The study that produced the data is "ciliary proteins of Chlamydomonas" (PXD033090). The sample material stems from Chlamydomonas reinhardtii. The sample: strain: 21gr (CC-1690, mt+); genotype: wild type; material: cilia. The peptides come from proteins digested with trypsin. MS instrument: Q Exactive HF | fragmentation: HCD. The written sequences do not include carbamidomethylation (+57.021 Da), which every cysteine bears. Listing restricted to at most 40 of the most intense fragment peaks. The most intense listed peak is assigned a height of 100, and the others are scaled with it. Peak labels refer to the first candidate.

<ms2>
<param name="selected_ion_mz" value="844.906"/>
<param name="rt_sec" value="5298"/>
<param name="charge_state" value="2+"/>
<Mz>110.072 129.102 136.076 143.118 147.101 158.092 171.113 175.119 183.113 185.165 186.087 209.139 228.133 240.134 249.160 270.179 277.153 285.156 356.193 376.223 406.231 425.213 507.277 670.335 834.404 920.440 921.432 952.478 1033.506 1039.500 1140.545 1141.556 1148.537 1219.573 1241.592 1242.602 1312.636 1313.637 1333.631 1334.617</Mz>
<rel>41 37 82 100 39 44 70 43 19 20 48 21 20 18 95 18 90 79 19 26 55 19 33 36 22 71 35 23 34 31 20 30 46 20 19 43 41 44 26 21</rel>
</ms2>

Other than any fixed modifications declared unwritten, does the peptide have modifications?
The answer is no.

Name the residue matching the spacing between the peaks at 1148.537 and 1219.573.
Difference 71.036, in line with alanine (A) (residue mass 71.037).

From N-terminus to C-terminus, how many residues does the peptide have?
The peptide has 16 residues.

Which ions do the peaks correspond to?
  406.23 y(4)
  507.28 y(5) +T
  670.34 y(6) +Y
  920.44 y(8) +SY
  1033.51 y(9) +I
  1148.54 y(10) +D
  1219.57 y(11) +A
  1333.63 y(12) +N
  171.11 b(2) +GL
  285.16 b(3) +N
  356.19 b(4) +A
  129.10 y(1)-H2O
  143.12 a(2)
  158.09 int NA-CO
  186.09 int NA
  228.13 int LN
  136.08 Y immonium

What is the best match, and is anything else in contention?
GLNANADISYYTSATK
How sure: 0.90
Could also be: none

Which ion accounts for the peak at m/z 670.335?
Peak m/z 670.335 -> y(6): the last 6 residues (YTSATK), charge 1+.

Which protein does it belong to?
Dynein-1-alpha heavy chain, flagellar inner arm I1 complex (DHC1, Q9SMH3), residues 4313 to 4328 (other genes whose proteins hold it: 1).